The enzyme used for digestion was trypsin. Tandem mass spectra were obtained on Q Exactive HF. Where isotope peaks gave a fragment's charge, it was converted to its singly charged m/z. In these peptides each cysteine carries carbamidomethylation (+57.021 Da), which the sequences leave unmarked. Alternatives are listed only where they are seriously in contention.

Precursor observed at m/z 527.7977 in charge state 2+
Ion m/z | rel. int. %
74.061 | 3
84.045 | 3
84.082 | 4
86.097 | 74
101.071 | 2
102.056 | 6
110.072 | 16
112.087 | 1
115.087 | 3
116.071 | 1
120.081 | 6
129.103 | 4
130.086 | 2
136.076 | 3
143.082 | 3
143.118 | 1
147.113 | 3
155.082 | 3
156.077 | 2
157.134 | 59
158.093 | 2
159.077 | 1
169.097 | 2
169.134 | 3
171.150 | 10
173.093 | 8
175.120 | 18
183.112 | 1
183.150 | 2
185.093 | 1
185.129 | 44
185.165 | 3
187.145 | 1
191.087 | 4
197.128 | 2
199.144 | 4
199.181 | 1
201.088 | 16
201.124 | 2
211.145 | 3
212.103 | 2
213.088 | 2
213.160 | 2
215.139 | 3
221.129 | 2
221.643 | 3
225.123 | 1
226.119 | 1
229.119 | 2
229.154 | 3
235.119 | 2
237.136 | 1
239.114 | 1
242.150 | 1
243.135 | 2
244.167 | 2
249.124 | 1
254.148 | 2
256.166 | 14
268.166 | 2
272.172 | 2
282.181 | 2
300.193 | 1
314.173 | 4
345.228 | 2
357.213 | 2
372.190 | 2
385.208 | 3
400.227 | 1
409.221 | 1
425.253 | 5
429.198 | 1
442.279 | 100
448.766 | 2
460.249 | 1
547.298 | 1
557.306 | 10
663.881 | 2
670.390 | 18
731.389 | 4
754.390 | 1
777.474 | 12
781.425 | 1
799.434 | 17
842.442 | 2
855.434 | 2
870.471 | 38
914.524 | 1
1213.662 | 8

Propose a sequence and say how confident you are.
#1 ALAELDPAVR | confident

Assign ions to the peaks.
84.045 is imm(E-18), 86.097 is imm(L/I), 102.056 is imm(E), 112.087 is imm(R-17), 157.134 is a(2), 158.093 is y(1)-17, 169.097 is int. PA, 173.093 is int. AE-28, 175.120 is y(1), 185.093 is int. DP-28, 185.129 is b(2), 201.088 is int. AE, 201.124 is int. LD-28, 213.088 is int. DP, 215.139 is int. EL-28, 225.123 is int. EL-18, 229.119 is int. LD, 243.135 is int. EL, 256.166 is b(3), 268.166 is int. PAV, 314.173 is int. LAE, 345.228 is y(3), 357.213 is a(4), 385.208 is b(4), 425.253 is y(4)-17, 429.198 is int. AELD, 442.279 is y(4), 557.306 is y(5), 670.390 is y(6), 781.425 is y(7)-18, 799.434 is y(7), 870.471 is y(8)

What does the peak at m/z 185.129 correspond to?
The identity of the m/z 185.129 peak is b(2): the first 2 residues (AL), charge 1+.

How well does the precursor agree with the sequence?
The m/z calculates to 527.7982, so the error is -1.0 ppm.

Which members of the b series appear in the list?
b2, b3 and b4.